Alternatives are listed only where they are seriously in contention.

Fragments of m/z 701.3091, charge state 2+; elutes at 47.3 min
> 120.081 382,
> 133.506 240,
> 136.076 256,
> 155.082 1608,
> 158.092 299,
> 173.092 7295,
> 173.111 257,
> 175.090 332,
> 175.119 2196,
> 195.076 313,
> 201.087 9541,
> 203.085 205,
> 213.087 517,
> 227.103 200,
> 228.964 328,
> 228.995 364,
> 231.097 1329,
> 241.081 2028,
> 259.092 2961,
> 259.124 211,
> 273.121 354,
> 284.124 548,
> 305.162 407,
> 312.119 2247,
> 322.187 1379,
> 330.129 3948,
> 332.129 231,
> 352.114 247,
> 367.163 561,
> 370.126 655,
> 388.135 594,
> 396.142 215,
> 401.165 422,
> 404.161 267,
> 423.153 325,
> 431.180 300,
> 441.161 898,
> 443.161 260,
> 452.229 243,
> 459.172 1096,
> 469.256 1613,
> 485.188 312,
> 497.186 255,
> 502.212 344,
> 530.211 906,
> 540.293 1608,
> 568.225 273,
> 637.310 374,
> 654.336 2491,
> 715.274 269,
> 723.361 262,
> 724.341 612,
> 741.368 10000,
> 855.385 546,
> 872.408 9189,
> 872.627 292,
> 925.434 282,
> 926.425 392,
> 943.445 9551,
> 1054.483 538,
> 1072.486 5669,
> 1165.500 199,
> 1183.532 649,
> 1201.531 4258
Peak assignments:
y1 +R: 175.119
y2 +F: 322.187
y3 +F: 469.256
y4 +A: 540.293
y5 +N: 654.336
y6 +S: 741.368
y7 +M: 872.408
y8 +A: 943.445
y9 +E: 1072.486
y10 +E: 1201.531
b2 +AE: 201.087
b3 +E: 330.129
b4 +E: 459.172
b5 +A: 530.211
y1-NH3: 158.092
y2-NH3: 305.162
y3-NH3: 452.229
y5-NH3: 637.310
y6-H2O: 723.361
y6-NH3: 724.341
y7-NH3: 855.385
y8-H2O: 925.434
y8-NH3: 926.425
y9-H2O: 1054.483
b3-H2O: 312.119
b4-H2O: 441.161
a2: 173.092
a4: 431.180
a5: 502.212
internal-AM-CO: 175.090
internal-AM: 203.085
internal-EE-CO: 231.097
internal-EE-H2O: 241.081
internal-EE: 259.092
internal-SNA: 273.121
internal-EAM: 332.129
internal-EEE-H2O: 370.126
internal-EEE: 388.135
internal-AMSN: 404.161
imm F: 120.081
Candidates, best first:
1. AEEEAMSNAFFR, probability 0.99
Molecular formula: C60H88N16O21S; Theoretical neutral mass: 1400.6031 Da; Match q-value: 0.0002; Observed mass: 1400.604 Da; Order taken from the database: A1-E2

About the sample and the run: Sample conditions: organism: Metallosphaera javensis and Candidatus Micrarchaeota ARM-1; material: whole cells; treatment: co-culture with symbiont ARM-1. Protein cleavage by trypsin. For these measurements the instrument was Orbitrap Exploris 480 and fragmentation was done by HCD.